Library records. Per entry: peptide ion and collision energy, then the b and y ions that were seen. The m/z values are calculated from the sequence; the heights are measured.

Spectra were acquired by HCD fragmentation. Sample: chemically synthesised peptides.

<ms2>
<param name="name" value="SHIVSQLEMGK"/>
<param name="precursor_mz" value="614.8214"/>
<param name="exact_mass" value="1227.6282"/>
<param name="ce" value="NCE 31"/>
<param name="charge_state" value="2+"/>
<mz>147.113 204.134 225.098 335.175 338.182 353.184 383.216 437.251 447.738 464.217 524.283 571.305 577.301 652.341 705.360 765.425 792.392 891.460 894.468 1004.544 1025.508 1082.530</mz>
<intensity>4 11 100 16 46 1 1 10 1 7 2 13 6 5 3 5 26 47 7 44 2 1</intensity>
<ion>"y1" "y2" "b2" "y3" "b3" "y6^2" "b7^2" "b4" "b8^2" "y4" "b5" "y10^2" "y5" "b6" "y6" "b7" "y7" "y8" "b8" "y9" "b9" "b10"</ion>
</ms2>

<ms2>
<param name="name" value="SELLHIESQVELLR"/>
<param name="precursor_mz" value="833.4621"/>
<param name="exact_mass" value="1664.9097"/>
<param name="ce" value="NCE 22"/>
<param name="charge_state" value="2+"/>
<mz>175.119 217.082 288.203 330.166 401.287 443.250 530.330 580.309 612.341 629.398 668.883 689.864 693.393 725.425 757.457 822.436 844.489 909.468 973.531 1037.526 1086.615 1136.595 1223.674 1265.637 1336.758 1378.721 1491.805</mz>
<intensity>14 6 7 35 12 16 9 59 100 7 39 2 53 45 7 26 29 4 66 3 53 9 34 7 3 5 8</intensity>
<ion>"y1" "b2" "y2" "b3" "y3" "b4" "y4" "b5" "y10^2" "y5" "y11^2" "b12^2" "b6" "y12^2" "y6" "b7" "y7" "b8" "y8" "b9" "y9" "b10" "y10" "b11" "y11" "b12" "b13"</ion>
</ms2>

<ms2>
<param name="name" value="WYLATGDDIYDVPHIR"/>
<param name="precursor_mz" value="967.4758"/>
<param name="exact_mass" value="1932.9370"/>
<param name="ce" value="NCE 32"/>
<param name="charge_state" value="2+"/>
<mz>175.119 288.203 350.150 425.262 463.234 522.315 534.271 621.383 635.319 650.320 700.844 736.410 792.904 874.436 899.473 1012.557 1035.478 1127.584 1242.611 1299.633 1400.680 1471.718 1584.802 1747.865</mz>
<intensity>12 6 77 5 26 100 8 71 3 2 4 18 4 2 35 23 2 21 10 52 52 50 29 2</intensity>
<ion>"y1" "y2" "b2" "y3" "b3" "y4" "b4" "y5" "b5" "y11^2" "y12^2" "y6" "y14^2" "y15^2" "y7" "y8" "b9" "y9" "y10" "y11" "y12" "y13" "y14" "y15"</ion>
</ms2>

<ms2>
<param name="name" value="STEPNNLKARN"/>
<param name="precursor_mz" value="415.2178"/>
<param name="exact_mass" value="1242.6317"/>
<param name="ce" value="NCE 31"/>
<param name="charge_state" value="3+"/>
<mz>133.061 189.087 244.651 289.162 301.193 318.130 358.214 360.199 415.236 463.762 488.294 528.283 578.807 601.378 715.421 829.464 926.517</mz>
<intensity>1 14 1 4 2 1 5 18 12 100 21 7 2 8 8 6 3</intensity>
<ion>"y1" "b2" "y4^2" "y2" "y5^2" "b3" "y6^2" "y3" "y7^2" "y8^2" "y4" "y9^2" "y10^2" "y5" "y6" "y7" "y8"</ion>
</ms2>

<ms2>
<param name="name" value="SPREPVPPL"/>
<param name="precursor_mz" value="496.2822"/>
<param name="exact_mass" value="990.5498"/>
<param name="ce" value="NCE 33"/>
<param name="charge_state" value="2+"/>
<mz>132.102 185.092 229.155 235.622 284.148 326.207 333.682 341.193 382.208 430.735 470.236 567.289 666.357 763.410 807.472</mz>
<intensity>1 2 44 1 3 95 1 2 7 2 6 6 100 2 1</intensity>
<ion>"y1" "b2" "y2" "b4^2" "b5^2" "y3" "b6^2" "b3" "b7^2" "b8^2" "b4" "b5" "b6" "b7" "y7"</ion>
</ms2>

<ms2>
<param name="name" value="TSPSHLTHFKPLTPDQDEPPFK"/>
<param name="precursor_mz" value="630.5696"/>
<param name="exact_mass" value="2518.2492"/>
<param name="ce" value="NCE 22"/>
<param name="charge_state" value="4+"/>
<mz>147.113 189.087 244.647 286.140 431.214 488.287 515.612 536.751 553.619 553.954 596.641 599.305 617.322 617.329 634.983 692.343 724.388 732.356 745.380 777.730 806.741 829.925 830.428 860.415 861.421</mz>
<intensity>7 32 2 3 3 16 3 31 3 9 9 4 13 13 10 4 21 14 3 100 5 8 6 10 21</intensity>
<ion>"y1" "b2" "y4^2" "b3" "b8^2" "y4" "b14^3" "y9^2" "y14^3" "b15^3" "b16^3" "y15^3" "b11^2" "y5" "b17^3" "y12^2" "b13^2" "y6" "y19^3" "y20^3" "y21^3" "y14^2" "b15^2" "y7" "b8"</ion>
</ms2>

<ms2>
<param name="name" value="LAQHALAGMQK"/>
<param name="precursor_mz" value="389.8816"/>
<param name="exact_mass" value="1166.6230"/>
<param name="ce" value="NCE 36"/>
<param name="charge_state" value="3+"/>
<mz>147.113 185.128 225.627 275.171 313.187 406.212 428.229 450.246 463.233 521.283 534.270 647.354 718.392 855.451</mz>
<intensity>89 50 15 54 28 29 28 50 73 58 100 72 72 28</intensity>
<ion>"y1" "b2" "b4^2" "y2" "b3" "y3" "y8^2" "b4" "y4" "b5" "y5" "y6" "y7" "y8"</ion>
</ms2>

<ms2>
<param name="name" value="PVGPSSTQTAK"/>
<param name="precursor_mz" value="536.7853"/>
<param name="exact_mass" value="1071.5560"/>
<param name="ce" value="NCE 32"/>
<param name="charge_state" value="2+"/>
<mz>147.113 197.128 254.150 319.198 410.214 438.725 722.368 819.421 876.442 975.511</mz>
<intensity>11 27 13 4 14 5 7 16 100 16</intensity>
<ion>"y1" "b2" "b3" "y3" "y8^2" "y9^2" "y7" "y8" "y9" "y10"</ion>
</ms2>

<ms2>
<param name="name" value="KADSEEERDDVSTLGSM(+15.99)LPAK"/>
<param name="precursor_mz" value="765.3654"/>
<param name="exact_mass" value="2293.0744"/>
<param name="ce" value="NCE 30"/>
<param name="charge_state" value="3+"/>
<mz>147.113 200.139 218.150 315.166 315.203 402.198 428.287 530.731 531.241 575.322 588.244 637.778 660.284 662.354 681.294 719.376 731.818 753.385 788.360 816.871 817.906 832.460 860.387 882.428 933.507 933.905 946.949 990.447 990.465 1020.539 1047.978 1074.492 1083.497 1119.608 1274.550</mz>
<intensity>23 13 9 15 100 3 9 5 7 3 47 18 7 6 14 49 18 12 18 7 15 14 9 9 12 15 4 40 40 13 39 6 45 9 4</intensity>
<ion>"y1" "b2" "y2" "b3" "y3" "b4" "y4" "b9^2" "b5" "y5" "b10^2" "b11^2" "b6" "y6" "b12^2" "y7" "b13^2" "y14^2" "b14^2" "b15^2" "y15^2" "y8" "b16^2" "y16^2" "y9" "b17^2" "y17^2" "b18^2" "y18^2" "y10" "y19^2" "b20^2" "y20^2" "y11" "b11"</ion>
</ms2>

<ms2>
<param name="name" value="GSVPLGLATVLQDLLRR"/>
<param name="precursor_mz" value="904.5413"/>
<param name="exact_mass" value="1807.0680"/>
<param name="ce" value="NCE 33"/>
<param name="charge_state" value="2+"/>
<mz>175.119 244.129 331.220 341.182 444.304 511.287 557.388 592.859 624.372 649.401 672.415 677.912 782.980 796.456 800.474 832.515 876.031 895.525 913.558 1012.626 1113.674 1184.711 1354.817 1564.953 1633.964</mz>
<intensity>26 1 1 5 1 1 26 4 2 2 2 9 100 1 1 9 1 21 4 2 4 6 3 2 2</intensity>
<ion>"y1" "b3" "y2" "b4" "y3" "b6" "y4" "y10^2" "b7" "y11^2" "y5" "y12^2" "y14^2" "b9" "y6" "y15^2" "y16^2" "b10" "y7" "y8" "y9" "y10" "y12" "y14" "b16"</ion>
</ms2>

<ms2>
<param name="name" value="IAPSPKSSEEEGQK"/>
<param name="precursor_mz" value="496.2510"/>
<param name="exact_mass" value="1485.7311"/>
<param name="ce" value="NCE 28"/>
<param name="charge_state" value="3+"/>
<mz>147.113 185.128 275.171 332.193 403.680 447.196 461.235 511.243 559.770 590.278 603.286 651.812 687.331 719.321 806.353 893.385 1021.480 1118.532 1205.564</mz>
<intensity>2 25 1 3 1 1 3 2 55 2 21 100 22 1 1 7 1 4 1</intensity>
<ion>"y1" "b2" "y2" "y3" "y7^2" "y8^2" "y4" "y9^2" "y10^2" "y5" "y11^2" "y12^2" "y13^2" "y6" "y7" "y8" "y9" "y10" "y11"</ion>
</ms2>

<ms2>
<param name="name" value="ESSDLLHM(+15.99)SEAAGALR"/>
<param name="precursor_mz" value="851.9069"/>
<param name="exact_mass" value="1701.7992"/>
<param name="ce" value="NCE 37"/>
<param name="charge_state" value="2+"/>
<mz>175.119 288.203 416.262 419.141 487.299 529.756 532.225 558.336 645.309 687.378 774.410 782.368 921.446 1058.505</mz>
<intensity>45 4 6 27 18 21 21 42 3 24 100 18 21 19</intensity>
<ion>"y1" "y2" "y4" "b4" "y5" "y10^2" "b5" "y6" "b6" "y7" "y8" "b7" "y9" "y10"</ion>
</ms2>

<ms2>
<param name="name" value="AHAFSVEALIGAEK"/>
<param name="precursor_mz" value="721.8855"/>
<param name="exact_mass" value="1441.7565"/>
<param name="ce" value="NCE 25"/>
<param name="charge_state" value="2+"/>
<mz>147.113 209.103 276.155 280.140 347.193 404.214 427.209 463.740 514.241 517.298 520.282 548.793 584.311 613.309 630.382 686.367 701.419 742.352 813.389 830.462 926.473 929.530 1016.562 1039.557 1096.579 1163.631 1167.616 1234.668 1296.658</mz>
<intensity>4 100 4 60 4 19 19 2 9 10 1 2 1 7 6 35 9 6 6 19 10 15 39 8 3 55 3 96 2</intensity>
<ion>"y1" "b2" "y2" "b3" "y3" "y4" "b4" "b9^2" "b5" "y5" "b10^2" "b11^2" "b12^2" "b6" "y6" "y13^2" "y7" "b7" "b8" "y8" "b9" "y9" "y10" "b10" "b11" "y11" "b12" "y12" "b13"</ion>
</ms2>